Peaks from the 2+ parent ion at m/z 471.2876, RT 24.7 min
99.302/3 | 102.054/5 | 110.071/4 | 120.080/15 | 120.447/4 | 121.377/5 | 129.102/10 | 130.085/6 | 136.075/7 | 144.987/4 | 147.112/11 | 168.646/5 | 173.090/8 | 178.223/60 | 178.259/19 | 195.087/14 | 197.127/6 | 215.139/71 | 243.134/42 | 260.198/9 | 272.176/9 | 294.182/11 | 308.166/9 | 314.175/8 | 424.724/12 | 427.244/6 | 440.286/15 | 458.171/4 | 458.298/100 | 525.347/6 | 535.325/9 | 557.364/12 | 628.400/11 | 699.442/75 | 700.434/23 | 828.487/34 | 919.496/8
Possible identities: {"IEAAVPTIK": "confident, 99%"}
Chemical formula: C43H76N10O13 | Explained intensity: 63% | Backbone bonds with an ion: 7 of 8 | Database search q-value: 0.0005 | Protein: Uncharacterized protein (I4F81_005935, A0ACC3C0A8) | Residues: 39-47
Interpreted peaks: 147.112 [y1], 260.198 [y2], 458.298 [y4], 557.364 [y5], 628.400 [y6], 699.442 [y7], 828.487 [y8], 243.134 [b2], 314.175 [b3], 129.102 [y1-H2O], 130.085 [y1-NH3], 440.286 [y4-H2O], 215.139 [a2], 197.127 [internal VP], 102.054 [imm. E]

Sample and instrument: The biological material was derived from Pyropia haitanensis. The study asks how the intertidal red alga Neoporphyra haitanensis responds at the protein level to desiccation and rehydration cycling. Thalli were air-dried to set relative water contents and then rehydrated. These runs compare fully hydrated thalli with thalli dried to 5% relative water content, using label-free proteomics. The sample: material: thalli; treatment: desiccation to 5% relative water content. Digested with trypsin. These are HCD spectra acquired on Orbitrap Fusion Lumos.